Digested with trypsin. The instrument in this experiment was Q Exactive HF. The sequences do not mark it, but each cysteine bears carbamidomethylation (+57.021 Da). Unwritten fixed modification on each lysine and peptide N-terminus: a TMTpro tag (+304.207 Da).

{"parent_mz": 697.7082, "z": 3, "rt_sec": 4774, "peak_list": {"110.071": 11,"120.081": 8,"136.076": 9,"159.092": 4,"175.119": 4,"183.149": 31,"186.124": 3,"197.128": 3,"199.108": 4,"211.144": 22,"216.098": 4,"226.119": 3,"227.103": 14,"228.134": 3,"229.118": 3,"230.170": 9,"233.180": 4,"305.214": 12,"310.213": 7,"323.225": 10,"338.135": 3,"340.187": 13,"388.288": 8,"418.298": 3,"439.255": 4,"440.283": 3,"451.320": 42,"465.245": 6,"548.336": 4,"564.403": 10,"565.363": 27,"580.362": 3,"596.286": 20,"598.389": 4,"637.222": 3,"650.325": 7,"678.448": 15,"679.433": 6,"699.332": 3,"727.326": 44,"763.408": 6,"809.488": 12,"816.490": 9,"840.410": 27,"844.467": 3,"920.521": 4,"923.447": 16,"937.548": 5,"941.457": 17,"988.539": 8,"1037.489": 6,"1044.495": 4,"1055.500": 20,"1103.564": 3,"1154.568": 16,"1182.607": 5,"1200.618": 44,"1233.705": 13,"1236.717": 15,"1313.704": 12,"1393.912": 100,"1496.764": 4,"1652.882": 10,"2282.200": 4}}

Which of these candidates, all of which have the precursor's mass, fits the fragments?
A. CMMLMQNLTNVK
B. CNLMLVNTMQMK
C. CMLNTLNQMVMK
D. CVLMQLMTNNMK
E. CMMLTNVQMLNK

Best fit: E
Number of matched b and y ions: 5 for A, 2 for B, 3 for C, 2 for D and 12 for E.

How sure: 99%
Identified fragments: 305.21 whole tag | 451.32 y1 | 465.25 b1 | 548.34 y2-NH3 | 565.36 y2 | 596.29 b2 | 678.45 y3 | 699.33 a3 | 727.33 b3 | 809.49 y4 | 840.41 b4 | 920.52 y5-NH3 | 923.45 b5-H2O | 937.55 y5 | 941.46 b5 | 1037.49 b6-H2O | 1055.50 b6 | 1154.57 b7 | 1233.71 y8-H2O